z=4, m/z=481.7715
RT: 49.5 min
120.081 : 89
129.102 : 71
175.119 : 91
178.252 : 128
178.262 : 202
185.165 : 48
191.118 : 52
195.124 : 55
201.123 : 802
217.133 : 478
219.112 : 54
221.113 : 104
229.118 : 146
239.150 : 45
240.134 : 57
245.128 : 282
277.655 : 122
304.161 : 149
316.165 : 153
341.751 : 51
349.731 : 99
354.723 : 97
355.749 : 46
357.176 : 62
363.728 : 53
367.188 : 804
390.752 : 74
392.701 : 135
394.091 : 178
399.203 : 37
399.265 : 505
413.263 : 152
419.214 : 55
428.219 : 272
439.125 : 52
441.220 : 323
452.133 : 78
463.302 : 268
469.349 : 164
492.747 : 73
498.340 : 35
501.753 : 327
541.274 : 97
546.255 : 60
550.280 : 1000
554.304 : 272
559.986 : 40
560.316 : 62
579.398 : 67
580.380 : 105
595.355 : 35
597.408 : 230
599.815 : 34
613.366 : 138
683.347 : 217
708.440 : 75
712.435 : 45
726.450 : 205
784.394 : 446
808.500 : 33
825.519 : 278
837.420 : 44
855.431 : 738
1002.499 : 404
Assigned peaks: y1 +R 175.119; y2 +E 304.161; y3 +H 441.220; y3(2+) 221.113; y4 +L 554.304; y4(2+) 277.655; y5 +E 683.347; y6 +T 784.394; y6(2+) 392.701; y7 +A 855.431; y7(2+) 428.219; y8 +F 1002.499; y8(2+) 501.753; y9(2+) +P 550.280; y9(3+) 367.188; y10(2+) +V 599.815; b2 +DL 229.118; b3 +Q 357.176; b5 +KK 613.366; b6 +L 726.450; b6(2+) 363.728; b7 +V 825.519; b7(2+) 413.263; y7-H2O 837.420; y7-H2O(2+) 419.214; y8-H2O(2+) 492.747; y9-H2O(2+) 541.274; b5-H2O 595.355; b6-H2O 708.440; b6-H2O(2+) 354.723; a2 201.123; int(FA-CO) 191.118; int(PF-CO) 217.133; int(FA) 219.112; int(PF) 245.128; int(PFA) 316.165; int(KKLV) 469.349; int(LQKK) 498.340; int(PFATE) 546.255; F immonium 120.081
Sequence: DLQKKLVPFATELHER, very high
PTMs: none
Molecular formula: C87H142N24O25
Backbone bonds with an ion: 13 of 15
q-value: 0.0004
Organism: Homo sapiens
Precursor neutral mass: 1923.057 Da
Residues whose order the peaks leave open: D1-L2

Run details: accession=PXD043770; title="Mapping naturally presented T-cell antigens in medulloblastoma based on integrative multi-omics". The biological source of the sample is Homo sapiens. Sample conditions: material: brain tumor tissue; clinical group: medulloblastoma; extract: HLA class II immunoprecipitation (Tü39 and L243). The peptides were not produced by a protease digestion step. Instrument used: Orbitrap Fusion Lumos. Fragmentation used: HCD.